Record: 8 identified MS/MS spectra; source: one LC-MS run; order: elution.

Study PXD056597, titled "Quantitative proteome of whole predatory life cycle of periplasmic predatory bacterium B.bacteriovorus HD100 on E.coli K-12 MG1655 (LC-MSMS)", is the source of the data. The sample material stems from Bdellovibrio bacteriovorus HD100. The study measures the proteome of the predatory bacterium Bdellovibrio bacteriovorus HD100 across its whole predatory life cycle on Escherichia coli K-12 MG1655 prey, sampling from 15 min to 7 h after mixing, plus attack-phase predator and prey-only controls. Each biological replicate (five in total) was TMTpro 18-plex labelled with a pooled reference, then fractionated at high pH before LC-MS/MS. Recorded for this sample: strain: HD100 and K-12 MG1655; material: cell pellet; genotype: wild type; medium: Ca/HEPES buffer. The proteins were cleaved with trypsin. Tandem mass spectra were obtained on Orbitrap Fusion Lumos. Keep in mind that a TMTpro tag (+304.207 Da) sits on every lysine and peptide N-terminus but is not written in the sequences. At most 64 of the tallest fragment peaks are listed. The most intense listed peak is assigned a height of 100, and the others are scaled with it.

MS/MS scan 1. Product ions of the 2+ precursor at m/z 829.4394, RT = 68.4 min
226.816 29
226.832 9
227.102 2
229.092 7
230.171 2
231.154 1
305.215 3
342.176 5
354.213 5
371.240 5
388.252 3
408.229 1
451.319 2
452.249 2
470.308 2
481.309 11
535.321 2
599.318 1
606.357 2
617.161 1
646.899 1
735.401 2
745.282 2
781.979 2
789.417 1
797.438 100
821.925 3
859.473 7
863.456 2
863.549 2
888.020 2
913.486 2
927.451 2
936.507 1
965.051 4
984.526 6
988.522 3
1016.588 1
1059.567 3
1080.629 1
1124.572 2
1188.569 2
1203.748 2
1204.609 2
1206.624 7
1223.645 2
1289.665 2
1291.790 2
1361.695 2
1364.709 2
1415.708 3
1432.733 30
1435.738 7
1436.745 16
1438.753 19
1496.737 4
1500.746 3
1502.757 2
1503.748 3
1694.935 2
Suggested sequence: M(ox)FAEQFNVPVR (prob. 0.90)
Monoisotopic mass: 1656.8619 Da | Intensity explained: 43% | Source protein: AMP nucleosidase (amn, Q6MNL5) | Observed mass: 1656.864 Da
Assignments:
226.816 29 n/a
226.832 9 n/a
227.102 2 n/a
229.092 7 n/a
230.171 2 n/a
231.154 1 n/a
305.215 3 cleaved tag
342.176 5 n/a
354.213 5 y(3)-NH3
371.240 5 y(3)
388.252 3 n/a
408.229 1 n/a
451.319 2 n/a
452.249 2 b(1)
470.308 2 y(4)
481.309 11 n/a
535.321 2 b(2)-CH4SO
599.318 1 b(2)
606.357 2 b(3)-CH4SO
617.161 1 n/a
646.899 1 n/a
735.401 2 b(4)-CH4SO
745.282 2 n/a
781.979 2 n/a
789.417 1 n/a
797.438 100 prec-CH4SO²⁺
821.925 3 n/a
859.473 7 y(7)
863.456 2 b(5)-CH4SO
863.549 2 n/a
888.020 2 n/a
913.486 2 n/a
927.451 2 b(5)
936.507 1 n/a
965.051 4 n/a
984.526 6 n/a
988.522 3 y(8)
1016.588 1 n/a
1059.567 3 y(9)
1080.629 1 n/a
1124.572 2 b(7)-CH4SO
1188.569 2 b(7)
1203.748 2 n/a
1204.609 2 n/a
1206.624 7 y(10)
1223.645 2 n/a
1289.665 2 n/a
1291.790 2 n/a
1361.695 2 n/a
1364.709 2 n/a
1415.708 3 n/a
1432.733 30 n/a
1435.738 7 n/a
1436.745 16 n/a
1438.753 19 n/a
1496.737 4 n/a
1500.746 3 n/a
1502.757 2 n/a
1503.748 3 n/a
1694.935 2 n/a

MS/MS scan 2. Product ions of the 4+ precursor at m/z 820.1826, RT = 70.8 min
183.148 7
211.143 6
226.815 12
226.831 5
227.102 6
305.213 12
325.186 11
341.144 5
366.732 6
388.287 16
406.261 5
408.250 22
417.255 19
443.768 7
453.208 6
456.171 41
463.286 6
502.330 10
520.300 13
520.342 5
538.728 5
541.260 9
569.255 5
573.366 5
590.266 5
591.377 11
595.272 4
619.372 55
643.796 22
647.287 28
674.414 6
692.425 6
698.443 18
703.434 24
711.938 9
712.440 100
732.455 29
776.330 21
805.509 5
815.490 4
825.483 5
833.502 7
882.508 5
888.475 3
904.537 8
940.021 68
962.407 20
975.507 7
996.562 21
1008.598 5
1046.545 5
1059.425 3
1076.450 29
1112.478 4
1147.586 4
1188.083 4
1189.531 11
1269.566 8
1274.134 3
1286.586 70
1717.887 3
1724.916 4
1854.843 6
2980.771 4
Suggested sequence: TGGVLTASKPENDIPLNWEGHYDR (prob. 0.99)
Monoisotopic mass: 3276.7024 Da | Intensity explained: 80% | Source protein: Phosphoglycerol transferase (Bd2574, Q6MK39) | Observed mass: 3276.701 Da
Assignments:
183.148 7 internal IP-CO
211.143 6 internal IP
226.815 12 n/a
226.831 5 n/a
227.102 6 internal PE
305.213 12 cleaved tag
325.186 11 internal PLN
341.144 5 internal PEN
366.732 6 n/a
388.287 16 n/a
406.261 5 b(1)
408.250 22 n/a
417.255 19 n/a
443.768 7 n/a
453.208 6 y(3)
456.171 41 internal PEND
463.286 6 b(2)
502.330 10 internal SK-H2O
520.300 13 b(3)
520.342 5 internal SK
538.728 5 y(8)²⁺
541.260 9 n/a
569.255 5 internal PENDI
573.366 5 n/a
590.266 5 y(4)
591.377 11 a(4)
595.272 4 y(9)²⁺
619.372 55 b(4)
643.796 22 y(10)²⁺
647.287 28 y(5)
674.414 6 n/a
692.425 6 internal TASK
698.443 18 n/a
703.434 24 b(9)-H2O²⁺
711.938 9 n/a
712.440 100 b(9)²⁺
732.455 29 b(5)
776.330 21 y(6)
805.509 5 a(6)
815.490 4 b(6)-H2O
825.483 5 b(11)²⁺
833.502 7 b(6)
882.508 5 b(12)²⁺
888.475 3 n/a
904.537 8 b(7)
940.021 68 b(13)²⁺
962.407 20 y(7)
975.507 7 n/a
996.562 21 b(14)²⁺
1008.598 5 n/a
1046.545 5 n/a
1059.425 3 y(8)-NH3
1076.450 29 y(8)
1112.478 4 n/a
1147.586 4 n/a
1188.083 4 n/a
1189.531 11 y(9)
1269.566 8 y(10)-NH3
1274.134 3 n/a
1286.586 70 y(10)
1717.887 3 n/a
1724.916 4 n/a
1854.843 6 y(15)
2980.771 4 n/a

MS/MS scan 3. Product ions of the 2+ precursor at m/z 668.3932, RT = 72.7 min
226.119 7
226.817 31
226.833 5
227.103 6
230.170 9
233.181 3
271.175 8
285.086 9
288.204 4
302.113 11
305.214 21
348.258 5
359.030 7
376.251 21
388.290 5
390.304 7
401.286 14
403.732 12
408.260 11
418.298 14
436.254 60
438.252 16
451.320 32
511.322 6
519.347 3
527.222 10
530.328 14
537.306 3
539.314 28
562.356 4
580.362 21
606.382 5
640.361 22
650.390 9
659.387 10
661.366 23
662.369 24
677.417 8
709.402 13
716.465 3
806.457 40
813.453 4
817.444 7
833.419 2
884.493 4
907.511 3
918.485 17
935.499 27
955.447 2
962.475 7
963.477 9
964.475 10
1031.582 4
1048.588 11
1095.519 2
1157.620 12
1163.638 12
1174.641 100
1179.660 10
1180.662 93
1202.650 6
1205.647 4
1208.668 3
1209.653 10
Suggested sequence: LTSAEELLR (prob. 0.99)
Monoisotopic mass: 1334.7730 Da | Intensity explained: 23% | Source protein: Uncharacterized protein (Bd2351, Q6MKN7) | Observed mass: 1334.772 Da
Assignments:
226.119 7 n/a
226.817 31 n/a
226.833 5 n/a
227.103 6 n/a
230.170 9 n/a
233.181 3 n/a
271.175 8 y(2)-NH3
285.086 9 n/a
288.204 4 y(2)
302.113 11 n/a
305.214 21 cleaved tag
348.258 5 n/a
359.030 7 n/a
376.251 21 n/a
388.290 5 n/a
390.304 7 a(1)
401.286 14 y(3)
403.732 12 n/a
408.260 11 n/a
418.298 14 b(1)
436.254 60 n/a
438.252 16 n/a
451.320 32 n/a
511.322 6 n/a
519.347 3 b(2)
527.222 10 n/a
530.328 14 y(4)
537.306 3 n/a
539.314 28 n/a
562.356 4 n/a
580.362 21 n/a
606.382 5 b(3)
640.361 22 n/a
650.390 9 n/a
659.387 10 prec-H2O²⁺
661.366 23 n/a
662.369 24 n/a
677.417 8 b(4)
709.402 13 n/a
716.465 3 n/a
806.457 40 b(5)
813.453 4 n/a
817.444 7 y(7)
833.419 2 n/a
884.493 4 n/a
907.511 3 n/a
918.485 17 y(8)
935.499 27 b(6)
955.447 2 n/a
962.475 7 n/a
963.477 9 n/a
964.475 10 n/a
1031.582 4 n/a
1048.588 11 b(7)
1095.519 2 n/a
1157.620 12 n/a
1163.638 12 n/a
1174.641 100 n/a
1179.660 10 n/a
1180.662 93 n/a
1202.650 6 n/a
1205.647 4 n/a
1208.668 3 n/a
1209.653 10 n/a
Likely co-fragmented peptide: MPQWDMTPEEK, 3+, precursor 667.34. Ions: 451.320 y(1) | 580.362 y(2) | 661.366 b(3) | 709.402 y(3) | 907.511 y(5) | 962.475 b(5)

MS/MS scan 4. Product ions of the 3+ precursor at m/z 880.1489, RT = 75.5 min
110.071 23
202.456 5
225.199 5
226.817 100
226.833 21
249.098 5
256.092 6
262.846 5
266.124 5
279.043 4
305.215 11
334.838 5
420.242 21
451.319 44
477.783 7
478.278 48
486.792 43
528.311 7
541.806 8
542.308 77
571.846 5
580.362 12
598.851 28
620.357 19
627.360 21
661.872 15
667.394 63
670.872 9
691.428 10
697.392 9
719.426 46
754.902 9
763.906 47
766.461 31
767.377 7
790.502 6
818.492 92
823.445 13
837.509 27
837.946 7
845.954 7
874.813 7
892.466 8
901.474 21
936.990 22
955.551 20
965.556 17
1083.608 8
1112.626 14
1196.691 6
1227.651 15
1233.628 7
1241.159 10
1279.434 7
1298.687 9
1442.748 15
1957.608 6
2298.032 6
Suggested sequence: DLSVVHQLGSADFQAVSEK (prob. 0.99)
Monoisotopic mass: 2637.4259 Da | Intensity explained: 71% | Source protein: UDP-N-acetylglucosamine--N-acetylmuramyl-(pentapeptide) pyrophosphoryl-undecaprenol N-acetylglucosamine transferase (murG, Q6MIG1) | Observed mass: 2637.425 Da
Assignments:
110.071 23 immonium H
202.456 5 n/a
225.199 5 n/a
226.817 100 n/a
226.833 21 n/a
249.098 5 n/a
256.092 6 n/a
262.846 5 n/a
266.124 5 internal HQ
279.043 4 n/a
305.215 11 cleaved tag
334.838 5 n/a
420.242 21 b(1)
451.319 44 y(1)
477.783 7 n/a
478.278 48 b(6)²⁺
486.792 43 n/a
528.311 7 n/a
541.806 8 n/a
542.308 77 b(7)²⁺
571.846 5 n/a
580.362 12 y(2)
598.851 28 b(8)²⁺
620.357 19 b(3)
627.360 21 b(9)²⁺
661.872 15 b(10)-H2O²⁺
667.394 63 y(3)
670.872 9 b(10)²⁺
691.428 10 a(4)
697.392 9 b(11)-H2O²⁺
719.426 46 b(4)
754.902 9 b(12)-H2O²⁺
763.906 47 b(12)²⁺
766.461 31 y(4)
767.377 7 n/a
790.502 6 a(5)
818.492 92 b(5)
823.445 13 n/a
837.509 27 n/a
837.946 7 n/a
845.954 7 n/a
874.813 7 n/a
892.466 8 b(14)-H2O²⁺
901.474 21 b(14)²⁺
936.990 22 b(15)²⁺
955.551 20 b(6)
965.556 17 y(6)
1083.608 8 b(7)
1112.626 14 y(7)
1196.691 6 b(8)
1227.651 15 y(8)
1233.628 7 n/a
1241.159 10 n/a
1279.434 7 n/a
1298.687 9 y(9)
1442.748 15 y(11)
1957.608 6 n/a
2298.032 6 n/a

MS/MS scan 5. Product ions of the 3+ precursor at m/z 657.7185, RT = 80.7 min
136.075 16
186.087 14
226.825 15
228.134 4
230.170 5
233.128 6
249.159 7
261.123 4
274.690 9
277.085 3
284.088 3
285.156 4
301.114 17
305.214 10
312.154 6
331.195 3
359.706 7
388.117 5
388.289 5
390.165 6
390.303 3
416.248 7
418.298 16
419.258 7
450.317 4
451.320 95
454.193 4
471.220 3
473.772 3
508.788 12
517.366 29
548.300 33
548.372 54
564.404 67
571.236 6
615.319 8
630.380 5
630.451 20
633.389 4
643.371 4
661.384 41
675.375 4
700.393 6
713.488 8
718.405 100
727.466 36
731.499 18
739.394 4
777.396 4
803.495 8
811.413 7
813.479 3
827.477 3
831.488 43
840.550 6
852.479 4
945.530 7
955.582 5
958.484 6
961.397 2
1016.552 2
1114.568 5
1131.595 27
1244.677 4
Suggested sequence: NELGINADLYLK (prob. 0.99)
Monoisotopic mass: 1970.1334 Da | Intensity explained: 64% | Source protein: Pyruvate dehydrogenase E1 component (ace, Q6MQR6) | Observed mass: 1970.134 Da
Assignments:
136.075 16 immonium Y
186.087 14 internal NA
226.825 15 n/a
228.134 4 internal IN
230.170 5 n/a
233.128 6 n/a
249.159 7 n/a
261.123 4 n/a
274.690 9 n/a
277.085 3 n/a
284.088 3 n/a
285.156 4 internal GIN
301.114 17 internal NAD
305.214 10 cleaved tag
312.154 6 n/a
331.195 3 n/a
359.706 7 n/a
388.117 5 n/a
388.289 5 n/a
390.165 6 n/a
390.303 3 n/a
416.248 7 n/a
418.298 16 n/a
419.258 7 b(1)
450.317 4 n/a
451.320 95 y(1)
454.193 4 n/a
471.220 3 n/a
473.772 3 n/a
508.788 12 n/a
517.366 29 n/a
548.300 33 b(2)
548.372 54 n/a
564.404 67 y(2)
571.236 6 n/a
615.319 8 n/a
630.380 5 n/a
630.451 20 n/a
633.389 4 a(3)
643.371 4 b(3)-H2O
661.384 41 b(3)
675.375 4 n/a
700.393 6 b(4)-H2O
713.488 8 n/a
718.405 100 b(4)
727.466 36 y(3)
731.499 18 n/a
739.394 4 n/a
777.396 4 n/a
803.495 8 a(5)
811.413 7 n/a
813.479 3 b(5)-H2O
827.477 3 n/a
831.488 43 b(5)
840.550 6 y(4)
852.479 4 n/a
945.530 7 b(6)
955.582 5 y(5)
958.484 6 n/a
961.397 2 n/a
1016.552 2 n/a
1114.568 5 b(8)-NH3
1131.595 27 b(8)
1244.677 4 b(9)

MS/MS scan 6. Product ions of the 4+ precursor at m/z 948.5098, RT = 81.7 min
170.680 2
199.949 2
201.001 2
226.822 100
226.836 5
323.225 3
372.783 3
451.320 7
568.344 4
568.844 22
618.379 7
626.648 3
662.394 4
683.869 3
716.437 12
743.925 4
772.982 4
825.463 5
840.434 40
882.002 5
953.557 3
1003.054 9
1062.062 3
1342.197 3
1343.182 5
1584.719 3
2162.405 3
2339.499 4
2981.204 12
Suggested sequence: ETQKDIYYITGDSLSQVSNSPYLEK (prob. 0.90)
Monoisotopic mass: 3790.0134 Da | Intensity explained: 11% | Source protein: Chaperone protein HtpG (htpG, P61184) | Observed mass: 3790.010 Da
Assignments:
170.680 2 n/a
199.949 2 n/a
201.001 2 n/a
226.822 100 n/a
226.836 5 n/a
323.225 3 n/a
372.783 3 n/a
451.320 7 y(1)
568.344 4 n/a
568.844 22 n/a
618.379 7 n/a
626.648 3 n/a
662.394 4 b(6)²⁺
683.869 3 n/a
716.437 12 n/a
743.925 4 b(7)²⁺
772.982 4 n/a
825.463 5 b(8)²⁺
840.434 40 n/a
882.002 5 b(9)²⁺
953.557 3 y(5)
1003.054 9 n/a
1062.062 3 b(13)²⁺
1342.197 3 n/a
1343.182 5 n/a
1584.719 3 n/a
2162.405 3 n/a
2339.499 4 n/a
2981.204 12 n/a

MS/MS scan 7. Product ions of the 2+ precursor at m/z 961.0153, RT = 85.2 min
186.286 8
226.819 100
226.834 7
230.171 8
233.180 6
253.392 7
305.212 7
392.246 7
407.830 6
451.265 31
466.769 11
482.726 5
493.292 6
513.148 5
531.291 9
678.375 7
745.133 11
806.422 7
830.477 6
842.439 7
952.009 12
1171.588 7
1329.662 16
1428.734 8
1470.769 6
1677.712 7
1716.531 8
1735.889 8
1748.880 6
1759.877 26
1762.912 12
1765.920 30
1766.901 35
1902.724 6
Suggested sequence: STVGTVTEIYDYLR (prob. 0.90)
Monoisotopic mass: 1920.0165 Da | Intensity explained: 24% | Observed mass: 1920.016 Da
Assignments:
186.286 8 n/a
226.819 100 n/a
226.834 7 n/a
230.171 8 n/a
233.180 6 n/a
253.392 7 n/a
305.212 7 cleaved tag
392.246 7 b(1)
407.830 6 n/a
451.265 31 y(3)
466.769 11 n/a
482.726 5 n/a
493.292 6 b(2)
513.148 5 n/a
531.291 9 n/a
678.375 7 n/a
745.133 11 n/a
806.422 7 n/a
830.477 6 n/a
842.439 7 y(6)
952.009 12 prec-H2O²⁺
1171.588 7 y(9)
1329.662 16 y(11)
1428.734 8 y(12)
1470.769 6 b(11)
1677.712 7 n/a
1716.531 8 n/a
1735.889 8 n/a
1748.880 6 n/a
1759.877 26 n/a
1762.912 12 n/a
1765.920 30 n/a
1766.901 35 n/a
1902.724 6 n/a

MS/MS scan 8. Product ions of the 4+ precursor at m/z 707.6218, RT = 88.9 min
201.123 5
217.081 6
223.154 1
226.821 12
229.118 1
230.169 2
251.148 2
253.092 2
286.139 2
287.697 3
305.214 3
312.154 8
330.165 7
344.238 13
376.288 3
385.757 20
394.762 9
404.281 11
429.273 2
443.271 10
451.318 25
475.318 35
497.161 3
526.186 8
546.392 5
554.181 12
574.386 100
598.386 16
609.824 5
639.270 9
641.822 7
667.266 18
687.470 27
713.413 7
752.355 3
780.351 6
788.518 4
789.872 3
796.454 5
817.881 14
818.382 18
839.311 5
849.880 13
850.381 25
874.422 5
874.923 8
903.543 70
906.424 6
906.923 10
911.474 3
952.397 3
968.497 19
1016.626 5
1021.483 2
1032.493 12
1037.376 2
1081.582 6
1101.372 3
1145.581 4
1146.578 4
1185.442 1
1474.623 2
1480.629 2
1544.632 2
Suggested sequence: VAVLTDILGDEDHLGDM(ox)DFK (prob. 0.99)
Monoisotopic mass: 2826.4607 Da | Intensity explained: 77% | Source protein: Polyribonucleotide nucleotidyltransferase (pnp, Q6MMS2) | Observed mass: 2826.458 Da
Assignments:
201.123 5 internal DI-CO
217.081 6 internal TD
223.154 1 internal HL-CO
226.821 12 n/a
229.118 1 internal DI
230.169 2 n/a
251.148 2 internal HL
253.092 2 internal DH
286.139 2 internal LGD
287.697 3 n/a
305.214 3 cleaved tag
312.154 8 internal LTD-H2O
330.165 7 internal LTD
344.238 13 n/a
376.288 3 a(1)
385.757 20 n/a
394.762 9 n/a
404.281 11 b(1)
429.273 2 n/a
443.271 10 n/a
451.318 25 y(1)
475.318 35 b(2)
497.161 3 internal DEDH
526.186 8 n/a
546.392 5 a(3)
554.181 12 n/a
574.386 100 b(3)
598.386 16 y(2)
609.824 5 y(8)-CH4SO²⁺
639.270 9 n/a
641.822 7 y(8)²⁺
667.266 18 n/a
687.470 27 b(4)
713.413 7 y(3)
752.355 3 n/a
780.351 6 n/a
788.518 4 b(5)
789.872 3 n/a
796.454 5 y(4)-CH4SO
817.881 14 y(12)-CH4SO²⁺
818.382 18 y(12)-CH4SO²⁺ iso1
839.311 5 n/a
849.880 13 y(12)²⁺
850.381 25 y(12)²⁺ iso1
874.422 5 y(13)-CH4SO²⁺
874.923 8 y(13)-CH4SO²⁺ iso1
903.543 70 b(6)
906.424 6 y(13)²⁺
906.923 10 y(13)²⁺ iso1
911.474 3 y(5)-CH4SO
952.397 3 n/a
968.497 19 y(6)-CH4SO
1016.626 5 b(7)
1021.483 2 n/a
1032.493 12 y(6)
1037.376 2 n/a
1081.582 6 y(7)-CH4SO
1101.372 3 n/a
1145.581 4 y(7)
1146.578 4 y(7) iso1
1185.442 1 n/a
1474.623 2 n/a
1480.629 2 n/a
1544.632 2 n/a